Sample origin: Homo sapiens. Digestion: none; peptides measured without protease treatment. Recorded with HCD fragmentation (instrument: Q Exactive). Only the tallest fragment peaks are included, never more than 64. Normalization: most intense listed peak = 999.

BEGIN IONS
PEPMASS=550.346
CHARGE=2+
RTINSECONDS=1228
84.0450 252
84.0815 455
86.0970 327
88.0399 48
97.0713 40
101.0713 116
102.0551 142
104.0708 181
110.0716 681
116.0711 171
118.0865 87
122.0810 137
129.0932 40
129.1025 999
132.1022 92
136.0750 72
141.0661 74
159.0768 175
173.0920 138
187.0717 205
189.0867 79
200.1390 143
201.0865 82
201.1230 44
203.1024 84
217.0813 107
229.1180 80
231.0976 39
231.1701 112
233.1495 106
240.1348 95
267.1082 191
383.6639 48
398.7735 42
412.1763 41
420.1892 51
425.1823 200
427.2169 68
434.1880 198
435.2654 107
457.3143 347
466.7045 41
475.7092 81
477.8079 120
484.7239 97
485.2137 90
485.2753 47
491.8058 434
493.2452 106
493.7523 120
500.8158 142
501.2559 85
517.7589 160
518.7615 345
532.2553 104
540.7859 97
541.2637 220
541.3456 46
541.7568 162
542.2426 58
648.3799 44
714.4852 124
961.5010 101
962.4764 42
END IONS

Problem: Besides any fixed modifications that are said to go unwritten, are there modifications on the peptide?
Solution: No.

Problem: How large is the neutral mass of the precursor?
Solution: The m/z less the proton mass (1.00728), all multiplied by 2, is 1098.677 Da.

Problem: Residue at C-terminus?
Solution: V, that is, valine.

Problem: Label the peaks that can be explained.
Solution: 118.0865 y1 +V, 231.1701 y2 +L, 714.4852 y6, 457.3143 y8++ +AK, 187.0717 b2 +GE, 485.2753 b5 +AKV, 435.2654 b8++ +KKQ, 491.8058 b9++ +L, 159.0768 a2, 541.3456 prec-H2O++, 84.0450 E-H2O immonium, 84.0815 K-NH3 immonium, 86.0970 L/I immonium, 101.0713 Q immonium, 102.0551 E immonium

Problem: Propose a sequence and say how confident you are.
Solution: GEAKVKKQLV - 0.99

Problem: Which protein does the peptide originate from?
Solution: Ribosome-binding protein 1 (RRBP1, Q9P2E9), residues 740 to 749.

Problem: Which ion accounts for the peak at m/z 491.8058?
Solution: The peak at m/z 491.8058 is the ion b9++, which here means the first 9 residues (GEAKVKKQL), charge 2+.

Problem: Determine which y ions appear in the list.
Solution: y1, y2, y6 and y8.